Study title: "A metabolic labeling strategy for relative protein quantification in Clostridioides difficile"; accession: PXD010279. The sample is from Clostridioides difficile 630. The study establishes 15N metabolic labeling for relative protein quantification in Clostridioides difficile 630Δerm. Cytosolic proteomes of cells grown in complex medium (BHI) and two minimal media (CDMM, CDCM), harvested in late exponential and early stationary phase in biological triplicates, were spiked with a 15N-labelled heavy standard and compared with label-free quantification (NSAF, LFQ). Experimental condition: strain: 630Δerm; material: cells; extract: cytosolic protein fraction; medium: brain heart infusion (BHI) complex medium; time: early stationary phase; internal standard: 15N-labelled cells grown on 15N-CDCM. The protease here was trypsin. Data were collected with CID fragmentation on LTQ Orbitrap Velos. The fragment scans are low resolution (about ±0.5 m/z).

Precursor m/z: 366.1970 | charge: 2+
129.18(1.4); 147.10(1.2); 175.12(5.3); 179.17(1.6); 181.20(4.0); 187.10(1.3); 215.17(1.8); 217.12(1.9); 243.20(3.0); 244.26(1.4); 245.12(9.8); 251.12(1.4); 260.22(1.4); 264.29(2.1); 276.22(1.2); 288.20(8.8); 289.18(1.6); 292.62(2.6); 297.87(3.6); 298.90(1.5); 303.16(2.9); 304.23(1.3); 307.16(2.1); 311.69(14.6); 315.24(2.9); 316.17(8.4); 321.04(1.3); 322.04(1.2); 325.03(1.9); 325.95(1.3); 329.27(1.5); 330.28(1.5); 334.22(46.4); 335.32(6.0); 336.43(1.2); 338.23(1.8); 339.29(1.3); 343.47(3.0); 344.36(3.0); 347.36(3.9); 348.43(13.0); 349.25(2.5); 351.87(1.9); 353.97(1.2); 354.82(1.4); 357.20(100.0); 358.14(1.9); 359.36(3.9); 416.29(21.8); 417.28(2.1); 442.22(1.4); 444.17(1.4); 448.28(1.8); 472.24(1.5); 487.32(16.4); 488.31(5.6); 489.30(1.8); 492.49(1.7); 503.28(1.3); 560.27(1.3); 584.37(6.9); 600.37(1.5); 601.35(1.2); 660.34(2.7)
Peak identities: 175.12 (y1+) | 359.36 (y3+) | 416.29 (y4+) | 487.32 (y5+) | 584.37 (y6+) | 245.12 (b2+) | 316.17 (b3+) | 288.20 (y2+ or a3+) | 357.20 (precursor-H2O++) | 417.28 (y4+ 13C) | 488.31 (y5+ 13C)
Putative IDs:
- M[Oxidation]PAGALR (0.99)
PTMs: oxidation on M1 | Elemental formula: C30H54N10O9S | Monoisotopic mass: 730.3796 Da | Error: -0.2 ppm | Bonds covered: 5 of 6 | Measured neutral mass: 730.379 Da | Residues the ladder does not order: A5-L6